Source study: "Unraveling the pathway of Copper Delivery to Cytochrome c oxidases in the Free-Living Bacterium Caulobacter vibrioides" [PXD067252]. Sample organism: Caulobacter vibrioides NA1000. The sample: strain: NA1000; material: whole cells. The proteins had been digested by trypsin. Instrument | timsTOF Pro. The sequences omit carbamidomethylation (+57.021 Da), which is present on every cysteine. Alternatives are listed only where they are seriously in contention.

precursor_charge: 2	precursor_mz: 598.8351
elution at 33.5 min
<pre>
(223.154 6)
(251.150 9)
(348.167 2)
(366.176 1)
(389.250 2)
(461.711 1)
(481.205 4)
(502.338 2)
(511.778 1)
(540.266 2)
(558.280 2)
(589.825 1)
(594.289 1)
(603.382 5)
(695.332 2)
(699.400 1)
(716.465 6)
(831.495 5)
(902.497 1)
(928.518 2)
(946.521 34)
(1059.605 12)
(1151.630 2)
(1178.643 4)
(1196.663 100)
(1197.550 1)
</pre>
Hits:
1. HIDDLTLITR, firm
Modified residues: none; Formula: C52H89N15O17; Calculated mass: 1195.6561 Da; Precursor mass error: -0.4 ppm; Share of listed intensity explained: 93%; Backbone bonds with an ion: 8 of 9; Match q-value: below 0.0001; Protein's organism: Caulobacter vibrioides; Measured neutral mass: 1195.656 Da; Order not shown by the fragments: I8-T9
Assignments: 223.154 [a_2] | 251.150 [b_2] | 348.167 [b_6 2+] | 366.176 [b_3] | 389.250 [y_3] | 481.205 [b_4] | 502.338 [y_4] | 511.778 [b_9 2+] | 589.825 [precursor-H2O 2+] | 594.289 [b_5] | 603.382 [y_5] | 695.332 [b_6] | 716.465 [y_6] | 831.495 [y_7] | 928.518 [y_8-H2O] | 946.521 [y_8] | 1059.605 [y_9] | 1196.663 [precursor]